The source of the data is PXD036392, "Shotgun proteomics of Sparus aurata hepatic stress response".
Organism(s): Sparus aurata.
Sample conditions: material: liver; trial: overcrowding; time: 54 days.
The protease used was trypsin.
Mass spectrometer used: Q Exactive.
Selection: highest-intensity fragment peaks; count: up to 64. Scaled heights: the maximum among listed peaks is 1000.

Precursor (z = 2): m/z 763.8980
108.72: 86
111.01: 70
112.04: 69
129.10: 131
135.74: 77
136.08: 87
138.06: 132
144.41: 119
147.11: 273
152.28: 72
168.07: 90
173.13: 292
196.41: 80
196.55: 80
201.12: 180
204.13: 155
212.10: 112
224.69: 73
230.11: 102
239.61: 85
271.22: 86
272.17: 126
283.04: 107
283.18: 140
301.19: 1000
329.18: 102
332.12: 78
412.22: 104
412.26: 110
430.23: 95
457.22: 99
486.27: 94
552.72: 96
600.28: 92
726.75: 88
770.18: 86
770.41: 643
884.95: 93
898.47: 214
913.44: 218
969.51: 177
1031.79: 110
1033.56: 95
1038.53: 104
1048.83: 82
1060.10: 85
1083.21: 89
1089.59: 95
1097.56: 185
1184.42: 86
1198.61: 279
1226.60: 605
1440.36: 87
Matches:
- SIQTQAQPQTTAPR (0.98)
Formula: C63H107N21O23; Theoretical neutral mass: 1525.7849 Da; Error: -2.2 ppm; Matched intensity: 43%; Bond coverage: 7 of 13; Protein match: KN motif and ankyrin repeat domains 4 (kank4, A0A671XQ97); Location: 956-969; Taxon: Sparus aurata; Precursor neutral mass: 1525.781 Da
Fragment assignments: y2 = 272.17; y7 = 770.41; y8 = 898.47; y9 = 969.51; y10 = 1097.56; y11 = 1198.61; b2 = 201.12; b3 = 329.18; b4 = 430.23; a2 = 173.13; a3 = 301.19; int QT-H2O = 212.10; int QT = 230.11